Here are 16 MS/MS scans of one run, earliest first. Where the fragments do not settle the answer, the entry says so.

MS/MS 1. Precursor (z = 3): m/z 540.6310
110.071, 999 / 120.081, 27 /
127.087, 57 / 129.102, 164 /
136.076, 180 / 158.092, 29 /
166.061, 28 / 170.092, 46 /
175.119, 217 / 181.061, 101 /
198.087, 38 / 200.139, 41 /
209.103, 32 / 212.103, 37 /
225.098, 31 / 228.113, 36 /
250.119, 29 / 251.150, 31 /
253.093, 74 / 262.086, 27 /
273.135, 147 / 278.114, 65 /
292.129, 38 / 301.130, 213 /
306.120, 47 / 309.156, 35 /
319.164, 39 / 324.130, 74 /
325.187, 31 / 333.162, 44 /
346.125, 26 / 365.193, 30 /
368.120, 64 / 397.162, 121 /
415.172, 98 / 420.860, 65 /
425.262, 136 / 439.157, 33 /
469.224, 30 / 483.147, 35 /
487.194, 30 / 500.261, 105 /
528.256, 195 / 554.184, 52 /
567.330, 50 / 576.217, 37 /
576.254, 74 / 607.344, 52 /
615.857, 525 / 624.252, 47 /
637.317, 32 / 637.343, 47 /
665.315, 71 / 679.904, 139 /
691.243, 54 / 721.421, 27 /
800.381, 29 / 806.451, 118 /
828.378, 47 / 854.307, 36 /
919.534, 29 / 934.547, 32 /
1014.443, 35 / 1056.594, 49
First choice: NM(+15.99)KPNLLRPDLHR [confident, 99%]
Modified residues: oxidation on M2
Monoisotopic mass: 1618.8726 Da
Residues the ladder does not order: N1-M2, N5-R8, P9-D10, L11-H12
Peak labels: immonium H = 110.071; y1-17 = 158.092; y1 = 175.119; b2-64 = 198.087; int PN = 212.103; int LH = 251.150; b2 = 262.086; int PNL = 325.187; y3 = 425.262; b4-18 = 469.224; y9(2+) = 567.330; y10-17(2+) = 607.344; y10(2+) = 615.857; y5 = 637.343; y11(2+) = 679.904

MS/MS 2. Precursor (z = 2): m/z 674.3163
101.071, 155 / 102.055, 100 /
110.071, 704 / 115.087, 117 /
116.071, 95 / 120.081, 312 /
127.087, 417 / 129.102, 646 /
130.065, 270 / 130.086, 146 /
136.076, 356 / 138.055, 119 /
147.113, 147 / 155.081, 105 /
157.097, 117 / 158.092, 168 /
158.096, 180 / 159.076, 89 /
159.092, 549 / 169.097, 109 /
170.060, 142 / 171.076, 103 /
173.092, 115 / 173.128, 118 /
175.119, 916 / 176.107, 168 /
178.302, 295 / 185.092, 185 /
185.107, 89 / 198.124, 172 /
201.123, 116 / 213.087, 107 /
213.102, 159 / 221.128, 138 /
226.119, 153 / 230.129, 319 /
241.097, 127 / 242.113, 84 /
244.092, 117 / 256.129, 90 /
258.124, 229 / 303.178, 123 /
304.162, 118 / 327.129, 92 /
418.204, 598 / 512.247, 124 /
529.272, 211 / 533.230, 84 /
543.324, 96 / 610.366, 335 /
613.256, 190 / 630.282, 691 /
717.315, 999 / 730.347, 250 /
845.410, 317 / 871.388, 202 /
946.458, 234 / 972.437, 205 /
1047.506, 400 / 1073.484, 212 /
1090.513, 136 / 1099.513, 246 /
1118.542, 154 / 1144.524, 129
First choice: none found

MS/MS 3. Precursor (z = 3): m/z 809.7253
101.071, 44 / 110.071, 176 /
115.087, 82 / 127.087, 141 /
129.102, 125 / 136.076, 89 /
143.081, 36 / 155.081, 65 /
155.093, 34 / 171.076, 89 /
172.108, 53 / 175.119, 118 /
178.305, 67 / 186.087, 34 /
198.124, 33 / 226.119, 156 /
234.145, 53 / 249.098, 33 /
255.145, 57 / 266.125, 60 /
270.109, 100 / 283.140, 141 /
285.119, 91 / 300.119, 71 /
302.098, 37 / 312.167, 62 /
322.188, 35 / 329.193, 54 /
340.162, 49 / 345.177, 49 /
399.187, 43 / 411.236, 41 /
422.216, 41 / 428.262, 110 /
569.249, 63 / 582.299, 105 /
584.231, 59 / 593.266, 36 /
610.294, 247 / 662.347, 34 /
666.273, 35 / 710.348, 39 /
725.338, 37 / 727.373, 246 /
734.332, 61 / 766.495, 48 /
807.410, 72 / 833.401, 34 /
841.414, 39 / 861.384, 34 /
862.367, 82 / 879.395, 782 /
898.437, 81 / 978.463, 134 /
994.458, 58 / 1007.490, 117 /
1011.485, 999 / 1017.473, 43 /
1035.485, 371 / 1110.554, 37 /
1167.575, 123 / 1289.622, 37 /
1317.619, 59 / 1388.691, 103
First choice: RGPP(+15.99)GEPGDVGPQGVP(+15.99)GNP(+15.99)GEVGPR [leaning, 70%]; alternatively none of these [doubtful, 30%]
Peak labels: immonium Q = 101.071; int GP-28 = 127.087; int P(+15.99)G-28 = 143.081; int GP = 155.081; int P(+15.99)G = 171.076; y1 = 175.119; int QG = 186.087; int PQ-28 = 198.124; int PQ = 226.119; y2-17 = 255.145; int PGD = 270.109; int GPQ = 283.140; int P(+15.99)GN = 285.119; int P(+15.99)GE = 300.119; y3-17 = 312.167; y3 = 329.193; int GPQG = 340.162; int P(+15.99)GEV = 399.187; y4-17 = 411.236; y4 = 428.262; a6 = 582.299; int P(+15.99)GNP(+15.99)GE = 584.231; b6-17 = 593.266; b6 = 610.294; y7-17 = 710.348; y7 = 727.373; y8 = 841.414; b9-18 = 861.384; b9-17 = 862.367; b9 = 879.395; y9 = 898.437; b10 = 978.463; y10-17 = 994.458; a11 = 1007.490; y10 = 1011.485; b11-18 = 1017.473; b11 = 1035.485; y11 = 1110.554; y12 = 1167.575; a14 = 1289.622; b14 = 1317.619

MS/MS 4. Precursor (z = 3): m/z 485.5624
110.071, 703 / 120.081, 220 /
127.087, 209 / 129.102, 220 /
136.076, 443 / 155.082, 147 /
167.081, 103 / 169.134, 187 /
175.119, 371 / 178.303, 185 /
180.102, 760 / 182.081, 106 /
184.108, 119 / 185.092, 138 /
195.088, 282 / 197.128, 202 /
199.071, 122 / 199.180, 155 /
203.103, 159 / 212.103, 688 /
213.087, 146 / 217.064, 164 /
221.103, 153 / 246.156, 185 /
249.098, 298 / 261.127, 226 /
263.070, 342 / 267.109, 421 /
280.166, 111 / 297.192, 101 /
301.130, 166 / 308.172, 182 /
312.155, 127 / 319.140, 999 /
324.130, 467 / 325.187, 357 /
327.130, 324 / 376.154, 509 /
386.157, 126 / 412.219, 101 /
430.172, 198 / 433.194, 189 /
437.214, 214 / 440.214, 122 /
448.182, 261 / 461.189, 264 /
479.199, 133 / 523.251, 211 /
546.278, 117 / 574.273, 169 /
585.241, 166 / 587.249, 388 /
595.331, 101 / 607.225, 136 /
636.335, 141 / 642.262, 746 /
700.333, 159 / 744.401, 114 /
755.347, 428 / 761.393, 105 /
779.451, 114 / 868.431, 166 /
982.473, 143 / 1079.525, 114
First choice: IM(+15.99)DPNIIGHEHY [confident, 99%]
Modified residues: oxidation on M2
Monoisotopic mass: 1453.6660 Da
Residues the ladder does not order: I1-M2
Peak labels: immonium H = 110.071; immonium Y = 136.076; y1 = 182.081; b2-64 = 197.128; b2 = 261.127; y2-18 = 301.130; int IGH = 308.172; b3-64 = 312.155; y2 = 319.140; int GHE = 324.130; int PNI = 325.187; int DPN = 327.130; b3 = 376.154; y3-18 = 430.172; int IGHE = 437.214; int DPNI = 440.214; y3 = 448.182; int GHEH = 461.189; b5-64 = 523.251; y4 = 585.241; b5 = 587.249; b6-64 = 636.335; y5 = 642.262; b6 = 700.333; y6 = 755.347; y7 = 868.431; y8 = 982.473; y9 = 1079.525

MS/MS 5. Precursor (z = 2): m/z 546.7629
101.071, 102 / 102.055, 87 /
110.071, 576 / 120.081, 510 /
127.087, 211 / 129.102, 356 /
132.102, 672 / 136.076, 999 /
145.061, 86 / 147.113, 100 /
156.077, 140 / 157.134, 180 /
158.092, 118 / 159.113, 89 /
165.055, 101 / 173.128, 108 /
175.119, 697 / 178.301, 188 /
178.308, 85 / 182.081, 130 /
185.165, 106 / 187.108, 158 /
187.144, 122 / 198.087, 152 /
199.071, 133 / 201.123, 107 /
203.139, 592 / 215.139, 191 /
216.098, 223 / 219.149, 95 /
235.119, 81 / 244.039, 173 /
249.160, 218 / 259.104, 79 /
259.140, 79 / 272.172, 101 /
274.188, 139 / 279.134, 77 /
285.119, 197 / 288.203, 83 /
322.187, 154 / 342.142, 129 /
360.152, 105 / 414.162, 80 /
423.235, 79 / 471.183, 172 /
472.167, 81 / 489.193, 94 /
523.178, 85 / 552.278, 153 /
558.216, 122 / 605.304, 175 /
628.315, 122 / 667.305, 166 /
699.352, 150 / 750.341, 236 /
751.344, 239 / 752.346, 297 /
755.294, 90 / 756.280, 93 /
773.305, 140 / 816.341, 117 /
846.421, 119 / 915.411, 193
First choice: SGNTESQSVAL [confident, 99%]
Modified residues: none
Monoisotopic mass: 1091.5095 Da
Residues the ladder does not order: S1-G2, S6-V9
Peak labels: immonium Q = 101.071; immonium E = 102.055; y1 = 132.102; b2 = 145.061; y2 = 203.139; b3 = 259.104; b4-18 = 342.142; b4 = 360.152; b5-18 = 471.183; b5-17 = 472.167; b5 = 489.193; b6-18 = 558.216; b8-18 = 773.305

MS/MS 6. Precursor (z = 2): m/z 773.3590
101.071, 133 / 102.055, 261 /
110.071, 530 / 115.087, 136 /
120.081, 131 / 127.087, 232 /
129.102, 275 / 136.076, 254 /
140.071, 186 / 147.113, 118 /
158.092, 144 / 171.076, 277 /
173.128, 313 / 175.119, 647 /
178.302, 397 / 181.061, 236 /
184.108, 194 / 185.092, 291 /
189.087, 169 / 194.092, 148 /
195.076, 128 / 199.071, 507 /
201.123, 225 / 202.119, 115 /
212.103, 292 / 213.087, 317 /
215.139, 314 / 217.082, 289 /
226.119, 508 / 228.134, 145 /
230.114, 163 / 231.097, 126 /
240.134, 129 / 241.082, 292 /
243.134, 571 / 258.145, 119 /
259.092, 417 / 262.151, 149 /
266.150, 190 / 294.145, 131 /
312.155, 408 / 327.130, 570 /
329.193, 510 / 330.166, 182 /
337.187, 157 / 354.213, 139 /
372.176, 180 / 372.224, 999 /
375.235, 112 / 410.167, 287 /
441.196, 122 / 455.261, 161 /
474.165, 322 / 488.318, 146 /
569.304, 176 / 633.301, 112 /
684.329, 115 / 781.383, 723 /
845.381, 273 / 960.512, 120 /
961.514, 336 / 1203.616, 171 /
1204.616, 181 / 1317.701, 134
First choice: ESLEELPDNM(+15.99)PQK [confident, 99%]
Modified residues: oxidation on M10
Monoisotopic mass: 1544.7028 Da
Residues the ladder does not order: E1-S2, E4-L6, P7-D8, N9-M10, P11-Q12
Peak labels: immonium Q = 101.071; a1 = 102.055; y1-18 = 129.102; y1 = 147.113; a2 = 189.087; b2-18 = 199.071; b2 = 217.082; y2-17 = 258.145; b3-18 = 312.155; int PDN = 327.130; b3 = 330.166; y3-18 = 354.213; int LEE = 372.176; y3 = 372.224; b4-18 = 441.196; y4-64 = 455.261; int PDNM(+15.99) = 474.165; y5-64 = 569.304; y5 = 633.301; y6-64 = 684.329; y7-64 = 781.383; y7 = 845.381

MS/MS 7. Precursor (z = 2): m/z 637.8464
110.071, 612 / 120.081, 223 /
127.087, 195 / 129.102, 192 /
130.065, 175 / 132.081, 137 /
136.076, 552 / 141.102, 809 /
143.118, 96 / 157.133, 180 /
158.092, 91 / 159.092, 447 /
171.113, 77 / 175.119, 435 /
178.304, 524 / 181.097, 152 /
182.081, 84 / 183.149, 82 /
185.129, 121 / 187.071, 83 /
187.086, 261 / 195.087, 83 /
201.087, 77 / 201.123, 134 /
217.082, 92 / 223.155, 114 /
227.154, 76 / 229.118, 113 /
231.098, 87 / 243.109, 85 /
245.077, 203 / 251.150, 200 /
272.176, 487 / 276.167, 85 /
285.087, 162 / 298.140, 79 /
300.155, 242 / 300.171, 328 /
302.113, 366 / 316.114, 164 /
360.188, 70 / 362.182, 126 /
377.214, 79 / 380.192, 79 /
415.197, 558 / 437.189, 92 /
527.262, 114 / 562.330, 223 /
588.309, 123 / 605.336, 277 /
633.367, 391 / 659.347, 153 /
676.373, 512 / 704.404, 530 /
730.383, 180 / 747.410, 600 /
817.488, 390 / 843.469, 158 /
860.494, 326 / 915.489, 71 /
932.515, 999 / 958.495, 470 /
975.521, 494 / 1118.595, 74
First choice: LWDLAAGK(+43.01)TTR [fairly confident, 90%]
Modified residues: carbamylation on K8
Monoisotopic mass: 1273.6779 Da
Residues the ladder does not order: L1-W2, G7-K8
Peak labels: y1-17 = 158.092; immonium W = 159.092; y1 = 175.119; a2 = 272.176; y2 = 276.167; int DLA = 300.155; b2 = 300.171; y3-17 = 360.188; y3 = 377.214; b3 = 415.197; y5-17 = 588.309; y5 = 605.336; y6-17 = 659.347; y6 = 676.373; y7-17 = 730.383; y7 = 747.410; y8-17 = 843.469; y8 = 860.494; y9-17 = 958.495; y9 = 975.521

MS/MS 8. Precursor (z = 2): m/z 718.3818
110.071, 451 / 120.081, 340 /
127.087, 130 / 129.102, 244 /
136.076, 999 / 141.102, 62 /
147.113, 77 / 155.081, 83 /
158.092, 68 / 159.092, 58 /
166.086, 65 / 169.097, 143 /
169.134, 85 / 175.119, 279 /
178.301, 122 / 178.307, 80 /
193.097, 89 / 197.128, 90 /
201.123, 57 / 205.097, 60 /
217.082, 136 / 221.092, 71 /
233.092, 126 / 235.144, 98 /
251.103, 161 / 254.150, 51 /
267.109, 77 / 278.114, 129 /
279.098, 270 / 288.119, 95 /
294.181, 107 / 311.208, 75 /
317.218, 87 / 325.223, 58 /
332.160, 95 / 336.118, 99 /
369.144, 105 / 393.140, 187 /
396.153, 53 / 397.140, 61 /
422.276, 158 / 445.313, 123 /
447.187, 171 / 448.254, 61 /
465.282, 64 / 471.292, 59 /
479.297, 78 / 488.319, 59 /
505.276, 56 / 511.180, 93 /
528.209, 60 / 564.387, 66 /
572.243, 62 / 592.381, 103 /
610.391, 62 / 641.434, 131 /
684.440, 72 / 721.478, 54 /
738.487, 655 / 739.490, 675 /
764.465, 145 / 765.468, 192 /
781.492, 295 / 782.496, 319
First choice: GGYDYVPPVK(+43.01)GIK [leaning, 75%]; alternatively none of these [doubtful, 25%]
Peak labels: y1-18 = 129.102; immonium Y = 136.076; y1 = 147.113; b3 = 278.114; int VPP = 294.181; y3 = 317.218; int GYD = 336.118; b4 = 393.140; int PPVK(+43.01) = 465.282; y4-17 = 471.292; y4 = 488.319; y6 = 684.440; y7-17 = 764.465; y7 = 781.492

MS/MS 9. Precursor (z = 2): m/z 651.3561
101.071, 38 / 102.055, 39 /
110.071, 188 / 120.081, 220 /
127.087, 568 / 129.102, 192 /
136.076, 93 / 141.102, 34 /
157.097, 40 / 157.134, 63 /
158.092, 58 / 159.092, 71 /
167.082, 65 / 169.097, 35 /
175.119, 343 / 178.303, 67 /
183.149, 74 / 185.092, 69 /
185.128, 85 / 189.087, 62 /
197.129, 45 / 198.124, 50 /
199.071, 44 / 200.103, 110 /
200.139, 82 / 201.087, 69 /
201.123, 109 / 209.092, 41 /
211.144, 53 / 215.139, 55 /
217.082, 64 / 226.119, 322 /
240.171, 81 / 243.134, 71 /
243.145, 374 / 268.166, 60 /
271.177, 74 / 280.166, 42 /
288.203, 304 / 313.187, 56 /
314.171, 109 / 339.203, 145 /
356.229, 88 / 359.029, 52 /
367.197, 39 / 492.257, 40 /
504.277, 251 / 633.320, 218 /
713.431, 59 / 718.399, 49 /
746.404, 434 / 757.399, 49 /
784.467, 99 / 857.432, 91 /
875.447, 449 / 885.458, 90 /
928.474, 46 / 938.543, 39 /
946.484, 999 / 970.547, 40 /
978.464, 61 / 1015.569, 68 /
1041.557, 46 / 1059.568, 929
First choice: AK(+43.01)LAELESEIR [fairly confident, 85%]; alternatively none of these [doubtful, 15%]
Modified residues: carbamylation on K2
Monoisotopic mass: 1300.6987 Da
Residues the ladder does not order: A1-K2, S8-E9
Peak labels: immonium E = 102.055; int LA-28 = 157.134; y1-17 = 158.092; y1 = 175.119; int LA = 185.128; int ES-28 = 189.087; int ES-18 = 199.071; int AE = 201.087; int EL-28 = 215.139; int ES = 217.082; b2-17 = 226.119; int EL = 243.134; b2 = 243.145; y2-17 = 271.177; y2 = 288.203; int LAE = 314.171; b3-17 = 339.203; b3 = 356.229; y4 = 504.277; y5 = 633.320; y6 = 746.404; y7-18 = 857.432; y7 = 875.447; y8-18 = 928.474; y8 = 946.484; y9-18 = 1041.557; y9 = 1059.568

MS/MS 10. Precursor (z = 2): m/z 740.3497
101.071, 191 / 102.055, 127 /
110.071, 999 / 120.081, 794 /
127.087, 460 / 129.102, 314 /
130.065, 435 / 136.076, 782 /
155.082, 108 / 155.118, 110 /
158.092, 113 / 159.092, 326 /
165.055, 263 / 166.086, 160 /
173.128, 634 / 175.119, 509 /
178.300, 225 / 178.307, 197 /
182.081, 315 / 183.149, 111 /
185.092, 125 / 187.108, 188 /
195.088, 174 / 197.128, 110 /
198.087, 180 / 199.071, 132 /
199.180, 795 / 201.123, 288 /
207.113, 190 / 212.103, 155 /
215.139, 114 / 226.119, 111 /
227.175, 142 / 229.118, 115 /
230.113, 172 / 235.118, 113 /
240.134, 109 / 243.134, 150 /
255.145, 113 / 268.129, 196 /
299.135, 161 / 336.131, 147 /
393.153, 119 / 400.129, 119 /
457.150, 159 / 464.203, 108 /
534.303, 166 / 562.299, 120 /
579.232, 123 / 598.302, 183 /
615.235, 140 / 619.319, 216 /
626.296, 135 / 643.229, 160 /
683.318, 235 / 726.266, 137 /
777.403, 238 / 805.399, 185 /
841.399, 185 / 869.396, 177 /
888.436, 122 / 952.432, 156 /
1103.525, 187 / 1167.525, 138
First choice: LIDM(+15.99)HGWTQSIY [leaning, 70%]; alternatively none of these [doubtful, 30%]
Peak labels: immonium Q = 101.071; immonium H = 110.071; immonium Y = 136.076; immonium W = 159.092; y1 = 182.081; a2 = 199.180; b2 = 227.175; int DM(+15.99)H = 400.129; int DM(+15.99)HG = 457.150; b5-64 = 562.299; a5 = 598.302; b6-64 = 619.319; b5 = 626.296; b6 = 683.318; b7-64 = 805.399; a7 = 841.399; b7 = 869.396; b8-18 = 952.432; b10-18 = 1167.525

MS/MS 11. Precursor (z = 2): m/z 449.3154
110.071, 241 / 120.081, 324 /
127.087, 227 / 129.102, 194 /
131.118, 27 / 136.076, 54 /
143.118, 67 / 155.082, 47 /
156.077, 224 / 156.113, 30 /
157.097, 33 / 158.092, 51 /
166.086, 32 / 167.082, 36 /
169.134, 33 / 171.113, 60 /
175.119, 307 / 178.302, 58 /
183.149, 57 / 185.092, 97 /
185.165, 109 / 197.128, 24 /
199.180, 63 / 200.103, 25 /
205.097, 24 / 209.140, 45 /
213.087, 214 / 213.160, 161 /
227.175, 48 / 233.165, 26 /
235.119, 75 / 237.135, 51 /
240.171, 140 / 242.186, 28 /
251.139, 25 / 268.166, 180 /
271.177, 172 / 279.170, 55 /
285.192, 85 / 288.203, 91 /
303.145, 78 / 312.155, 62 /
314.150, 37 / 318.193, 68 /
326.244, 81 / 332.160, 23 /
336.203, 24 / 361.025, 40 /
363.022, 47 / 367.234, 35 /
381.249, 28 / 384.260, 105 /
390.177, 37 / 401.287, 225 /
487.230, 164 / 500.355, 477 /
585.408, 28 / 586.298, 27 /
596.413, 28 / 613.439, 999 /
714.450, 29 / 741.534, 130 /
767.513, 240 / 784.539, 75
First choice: LK(+43.01)LVILR [leaning, 70%]; alternatively (+43.01)-LKLVILR [doubtful, 20%]
Too few site-determining ions to place the modification firmly.
Peak labels (best match): y1-17 = 158.092; y1 = 175.119; int LV-28 = 185.165; int IL-28 = 199.180; int LV = 213.160; int IL = 227.175; b4-18(2+) = 240.171; b2-17 = 268.166; y2-17 = 271.177; b2 = 285.192; y2 = 288.203; int LVI = 326.244; b3-17 = 381.249; y3-17 = 384.260; y3 = 401.287; y4 = 500.355; y5-17 = 596.413; y5 = 613.439; y6-17 = 767.513; y6 = 784.539

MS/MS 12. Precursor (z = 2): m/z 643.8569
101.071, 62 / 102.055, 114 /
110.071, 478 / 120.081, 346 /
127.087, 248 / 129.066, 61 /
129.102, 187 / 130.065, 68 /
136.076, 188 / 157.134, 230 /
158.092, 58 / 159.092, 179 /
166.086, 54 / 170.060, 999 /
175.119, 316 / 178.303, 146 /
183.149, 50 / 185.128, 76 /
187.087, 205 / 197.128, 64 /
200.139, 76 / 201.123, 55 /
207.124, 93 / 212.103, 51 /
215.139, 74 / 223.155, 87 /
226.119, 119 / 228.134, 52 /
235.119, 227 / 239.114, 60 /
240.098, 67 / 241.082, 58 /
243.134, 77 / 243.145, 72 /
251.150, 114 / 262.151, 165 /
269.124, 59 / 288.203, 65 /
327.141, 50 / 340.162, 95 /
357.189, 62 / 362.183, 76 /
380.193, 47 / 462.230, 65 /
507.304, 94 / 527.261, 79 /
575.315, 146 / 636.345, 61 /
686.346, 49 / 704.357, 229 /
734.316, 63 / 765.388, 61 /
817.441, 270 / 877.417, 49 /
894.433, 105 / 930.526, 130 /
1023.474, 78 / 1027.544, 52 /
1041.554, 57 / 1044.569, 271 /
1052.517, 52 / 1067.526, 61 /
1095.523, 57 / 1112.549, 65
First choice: AK(+43.01)NLLELAESR [leaning, 65%]; alternatively (+43.01)-AKNLLELAESR [doubtful, 25%]
Too few site-determining ions to place the modification firmly.
Peak labels (best match): immonium E = 102.055; y1-17 = 158.092; y1 = 175.119; b2-17 = 226.119; b2 = 243.145; y2 = 262.151; b3-17 = 340.162; b3 = 357.189; y4 = 462.230; y5 = 575.315; y6-18 = 686.346; y6 = 704.357; y7 = 817.441; y8 = 930.526; y9-17 = 1027.544; y9 = 1044.569

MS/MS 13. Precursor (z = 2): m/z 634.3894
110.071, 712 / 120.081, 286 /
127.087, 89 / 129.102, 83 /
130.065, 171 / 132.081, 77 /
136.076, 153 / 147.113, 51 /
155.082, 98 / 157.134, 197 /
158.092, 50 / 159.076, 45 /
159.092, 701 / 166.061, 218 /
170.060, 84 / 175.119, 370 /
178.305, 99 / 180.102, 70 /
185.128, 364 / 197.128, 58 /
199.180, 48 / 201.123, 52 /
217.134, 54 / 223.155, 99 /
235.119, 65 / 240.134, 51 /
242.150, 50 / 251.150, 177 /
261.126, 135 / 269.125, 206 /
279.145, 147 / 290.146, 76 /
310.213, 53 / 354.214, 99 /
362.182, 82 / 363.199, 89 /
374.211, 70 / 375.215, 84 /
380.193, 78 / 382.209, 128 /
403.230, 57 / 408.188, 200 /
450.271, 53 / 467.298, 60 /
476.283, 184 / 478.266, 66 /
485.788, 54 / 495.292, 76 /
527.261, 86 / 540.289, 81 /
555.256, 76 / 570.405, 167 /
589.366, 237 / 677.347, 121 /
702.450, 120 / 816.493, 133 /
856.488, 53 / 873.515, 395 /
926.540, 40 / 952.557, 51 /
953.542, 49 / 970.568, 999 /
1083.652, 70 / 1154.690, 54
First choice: IALPGNLLITSR [confident, 99%]
Modified residues: none
Monoisotopic mass: 1266.7660 Da
Residues the ladder does not order: T10-S11
Peak labels: a2 = 157.134; y1-17 = 158.092; y1 = 175.119; b2 = 185.128; int PGN = 269.125; y3 = 363.199; int LPGN = 382.209; y4 = 476.283; y9(2+) = 485.788; int PGNLL = 495.292; y5 = 589.366; y6 = 702.450; y7 = 816.493; y8-17 = 856.488; y8 = 873.515; y9-18 = 952.557; y9-17 = 953.542; y9 = 970.568; y10 = 1083.652; y11 = 1154.690

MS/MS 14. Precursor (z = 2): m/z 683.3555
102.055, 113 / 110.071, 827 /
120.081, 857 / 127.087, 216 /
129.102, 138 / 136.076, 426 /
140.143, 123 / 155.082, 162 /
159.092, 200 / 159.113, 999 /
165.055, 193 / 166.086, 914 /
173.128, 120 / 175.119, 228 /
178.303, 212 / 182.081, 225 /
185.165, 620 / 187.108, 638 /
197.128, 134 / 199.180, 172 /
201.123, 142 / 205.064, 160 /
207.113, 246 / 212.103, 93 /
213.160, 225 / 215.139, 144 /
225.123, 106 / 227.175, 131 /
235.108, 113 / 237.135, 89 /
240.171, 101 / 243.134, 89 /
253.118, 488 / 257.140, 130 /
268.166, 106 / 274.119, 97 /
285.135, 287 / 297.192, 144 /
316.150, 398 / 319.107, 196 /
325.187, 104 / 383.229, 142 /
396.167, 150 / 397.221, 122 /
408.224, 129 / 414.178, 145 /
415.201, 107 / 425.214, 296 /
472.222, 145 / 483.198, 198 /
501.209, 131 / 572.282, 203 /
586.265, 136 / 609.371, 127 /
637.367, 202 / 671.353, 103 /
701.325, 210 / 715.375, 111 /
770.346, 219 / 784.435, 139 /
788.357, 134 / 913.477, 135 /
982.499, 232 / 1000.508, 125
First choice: LVSTVHFESISF [confident, 99%]
Modified residues: none
Monoisotopic mass: 1364.6976 Da
Residues the ladder does not order: L1-V2, S3-H6
Peak labels: immonium E = 102.055; immonium H = 110.071; immonium F = 120.081; y1 = 166.086; a2 = 185.165; b2 = 213.160; y2-18 = 235.108; y2 = 253.118; b4-18 = 383.229; int HFE-18 = 396.167; int HFE = 414.178; int STVH = 425.214; int HFES = 501.209; a6 = 609.371; b6 = 637.367; b7 = 784.435; b8 = 913.477; b9-18 = 982.499; b9 = 1000.508

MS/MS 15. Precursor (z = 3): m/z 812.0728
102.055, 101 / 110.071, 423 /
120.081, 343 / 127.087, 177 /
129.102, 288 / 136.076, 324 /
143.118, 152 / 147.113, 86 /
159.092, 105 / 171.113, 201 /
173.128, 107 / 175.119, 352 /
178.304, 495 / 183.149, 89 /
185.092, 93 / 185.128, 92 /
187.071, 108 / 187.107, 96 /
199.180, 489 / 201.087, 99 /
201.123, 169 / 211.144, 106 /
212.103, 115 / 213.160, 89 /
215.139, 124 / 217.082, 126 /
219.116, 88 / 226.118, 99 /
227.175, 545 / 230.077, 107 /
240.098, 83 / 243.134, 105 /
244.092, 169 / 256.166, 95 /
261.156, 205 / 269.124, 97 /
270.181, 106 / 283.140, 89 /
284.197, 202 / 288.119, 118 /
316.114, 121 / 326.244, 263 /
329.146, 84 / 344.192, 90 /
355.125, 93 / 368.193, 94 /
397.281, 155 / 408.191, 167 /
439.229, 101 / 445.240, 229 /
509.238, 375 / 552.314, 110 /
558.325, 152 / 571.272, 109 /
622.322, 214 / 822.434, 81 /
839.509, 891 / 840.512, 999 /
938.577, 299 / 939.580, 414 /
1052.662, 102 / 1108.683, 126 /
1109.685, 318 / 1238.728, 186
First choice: LLVAVTDAEQDVNDESIITM(+15.99)NK [fairly confident, 90%]
Modified residues: oxidation on M20
Monoisotopic mass: 2433.1945 Da
Residues the ladder does not order: V5-E15, S16-I17
Peak labels: immonium E = 102.055; y1-18 = 129.102; y1 = 147.113; a2 = 199.180; b2 = 227.175; y2 = 261.156; int VAV = 270.181; int LVA = 284.197; int TDA = 288.119; int DAE = 316.114; b3 = 326.244; int AEQ = 329.146; y3-64 = 344.192; b4 = 397.281; y3 = 408.191; y4-64 = 445.240; y4 = 509.238; y5-64 = 558.325; y5 = 622.322; y7 = 822.434

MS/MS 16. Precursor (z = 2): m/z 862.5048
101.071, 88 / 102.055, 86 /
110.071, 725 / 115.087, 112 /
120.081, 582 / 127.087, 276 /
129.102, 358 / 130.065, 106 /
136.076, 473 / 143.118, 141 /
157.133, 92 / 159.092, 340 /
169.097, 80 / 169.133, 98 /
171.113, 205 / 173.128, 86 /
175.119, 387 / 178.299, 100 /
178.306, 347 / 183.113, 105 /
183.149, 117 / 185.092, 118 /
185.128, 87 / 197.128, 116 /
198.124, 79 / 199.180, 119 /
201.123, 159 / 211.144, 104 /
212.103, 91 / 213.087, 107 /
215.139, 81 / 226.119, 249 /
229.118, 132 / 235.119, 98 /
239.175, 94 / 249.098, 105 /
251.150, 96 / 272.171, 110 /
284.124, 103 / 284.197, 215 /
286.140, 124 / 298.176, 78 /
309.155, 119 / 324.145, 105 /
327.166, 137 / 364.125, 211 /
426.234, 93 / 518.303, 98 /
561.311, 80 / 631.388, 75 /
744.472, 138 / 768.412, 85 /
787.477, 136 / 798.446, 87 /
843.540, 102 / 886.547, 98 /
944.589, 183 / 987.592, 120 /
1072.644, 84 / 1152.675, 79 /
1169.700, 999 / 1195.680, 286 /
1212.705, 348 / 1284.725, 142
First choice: unassigned

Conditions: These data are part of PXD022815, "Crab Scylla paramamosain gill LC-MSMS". The sample was prepared from Scylla paramamosain. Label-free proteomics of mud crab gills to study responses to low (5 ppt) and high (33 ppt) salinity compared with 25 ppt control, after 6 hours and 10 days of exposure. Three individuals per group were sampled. The digestion used trypsin. Instrument: Orbitrap Fusion Lumos (fragmentation by HCD).